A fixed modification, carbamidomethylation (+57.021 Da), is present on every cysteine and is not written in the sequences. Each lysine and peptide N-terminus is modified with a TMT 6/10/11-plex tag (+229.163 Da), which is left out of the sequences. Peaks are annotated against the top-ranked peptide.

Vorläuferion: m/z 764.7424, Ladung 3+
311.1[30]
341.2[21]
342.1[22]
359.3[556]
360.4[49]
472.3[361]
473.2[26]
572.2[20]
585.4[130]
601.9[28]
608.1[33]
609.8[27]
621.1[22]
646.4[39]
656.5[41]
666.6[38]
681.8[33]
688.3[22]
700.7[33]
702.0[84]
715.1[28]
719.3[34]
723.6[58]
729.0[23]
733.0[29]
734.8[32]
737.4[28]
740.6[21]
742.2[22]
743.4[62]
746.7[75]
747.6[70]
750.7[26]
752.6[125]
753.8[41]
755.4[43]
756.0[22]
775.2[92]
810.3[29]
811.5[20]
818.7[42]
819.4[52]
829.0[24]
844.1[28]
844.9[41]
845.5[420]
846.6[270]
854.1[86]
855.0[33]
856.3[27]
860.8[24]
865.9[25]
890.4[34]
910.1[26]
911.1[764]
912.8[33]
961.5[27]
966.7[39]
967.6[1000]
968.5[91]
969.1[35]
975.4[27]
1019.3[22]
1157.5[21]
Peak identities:
ion	m/z
y3 +PSR	359.3
y4 +I	472.3
y5 +L	585.4
y6 +A	656.5
b4	646.4
b11++	702.0
b12++ +F	775.2
b15++ +SAL	911.1
b16++ +I	967.6
b14-H2O++	845.5
y3 isotope	360.4
y4 isotope	473.2
Proposed peptides:
- DTSLSLPDCLAFSALIPSR	0.99
Modified residues: only the fixed ones
Calculated monoisotopic mass: 2291.2034 Da
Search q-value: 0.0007
Source protein: Uncharacterized protein (PAPYR_8592, A0ABQ8UFX9)
Position in protein: 60-78
Residues the ladder does not order: D1-L4, S5-A11, P17-R19

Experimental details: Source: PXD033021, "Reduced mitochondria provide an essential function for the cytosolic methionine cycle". Organism: Paratrimastix pyriformis. Experimental condition: material: cells; tmt channels: differential centrifugation subcellular fractions (LOPIT). Proteolytic enzyme: trypsin. Instrument = Orbitrap Fusion; fragmentation = CID. The fragment scans are low resolution (about ±0.5 m/z).